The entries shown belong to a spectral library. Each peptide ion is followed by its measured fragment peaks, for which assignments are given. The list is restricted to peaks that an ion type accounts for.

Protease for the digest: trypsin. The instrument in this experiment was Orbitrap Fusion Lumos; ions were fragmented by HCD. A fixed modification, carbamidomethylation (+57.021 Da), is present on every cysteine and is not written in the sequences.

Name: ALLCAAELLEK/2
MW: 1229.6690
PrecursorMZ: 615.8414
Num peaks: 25
86.097 717 imm. L/I
129.103 395 y_1-18
130.087 65 y_1-17
133.044 64 imm. C(cam)
147.113 161 y_1
157.134 999 a_2
185.129 667 b_2
199.181 156 int LL-28
227.176 79 int LL
246.128 66 int LC-28
258.146 71 y_2-18
274.123 222 int LC
276.156 100 y_2
298.214 183 b_3
303.114 48 int CAA
345.160 88 int LCA
389.241 98 y_3
458.242 51 b_4
467.240 165 y_8^2
502.326 117 y_4
523.783 204 y_9^2
702.405 307 y_6
773.443 680 y_7
933.473 703 y_8
1046.558 339 y_9
Conf.: 99%